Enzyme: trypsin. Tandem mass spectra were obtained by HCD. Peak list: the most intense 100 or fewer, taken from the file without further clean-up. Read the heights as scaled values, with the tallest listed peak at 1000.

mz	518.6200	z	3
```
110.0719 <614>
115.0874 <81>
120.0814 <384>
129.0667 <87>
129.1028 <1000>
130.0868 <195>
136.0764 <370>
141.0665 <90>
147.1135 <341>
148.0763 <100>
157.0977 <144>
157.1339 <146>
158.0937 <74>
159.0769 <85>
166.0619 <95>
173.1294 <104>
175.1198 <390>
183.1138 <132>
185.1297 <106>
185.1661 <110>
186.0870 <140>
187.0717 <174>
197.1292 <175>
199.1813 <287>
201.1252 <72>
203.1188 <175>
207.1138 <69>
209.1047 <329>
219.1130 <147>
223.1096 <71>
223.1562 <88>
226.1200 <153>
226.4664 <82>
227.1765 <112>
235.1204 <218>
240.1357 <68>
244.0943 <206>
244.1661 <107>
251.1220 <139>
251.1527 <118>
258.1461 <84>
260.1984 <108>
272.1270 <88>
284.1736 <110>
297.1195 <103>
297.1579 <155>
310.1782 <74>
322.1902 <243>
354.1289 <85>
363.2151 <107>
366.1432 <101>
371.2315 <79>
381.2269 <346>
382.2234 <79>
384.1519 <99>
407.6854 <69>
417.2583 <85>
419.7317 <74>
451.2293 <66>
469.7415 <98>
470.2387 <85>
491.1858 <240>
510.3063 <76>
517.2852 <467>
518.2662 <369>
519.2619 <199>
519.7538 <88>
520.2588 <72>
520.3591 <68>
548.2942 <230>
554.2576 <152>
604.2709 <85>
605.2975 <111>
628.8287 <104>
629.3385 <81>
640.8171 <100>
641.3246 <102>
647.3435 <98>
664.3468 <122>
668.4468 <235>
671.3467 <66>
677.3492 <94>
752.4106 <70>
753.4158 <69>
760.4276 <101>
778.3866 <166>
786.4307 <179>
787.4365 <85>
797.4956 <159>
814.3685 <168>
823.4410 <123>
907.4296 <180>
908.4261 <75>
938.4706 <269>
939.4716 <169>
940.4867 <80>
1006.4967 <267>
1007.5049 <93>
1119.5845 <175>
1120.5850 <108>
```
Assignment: LIAHLVETEMNKR (about even); LLAHLVETEMNKR (about even)
The sequence fits with Ile and with Leu.
Marked peaks under the best match: y1 = 175.12, y3 = 417.26, y4 = 548.29, y5 = 677.35, y6 = 778.39, y7 = 907.43, y8 = 1006.50, y9 = 1119.58, y10++ = 628.83, y11++ = 664.35, b2 = 227.18, y1-NH3 = 158.09, a2 = 199.18, int(IAH) = 322.19, int(ETEM) = 491.19, immonium H = 110.07, y7 M+1 = 908.43, y8 M+1 = 1007.50, y9 M+1 = 1120.59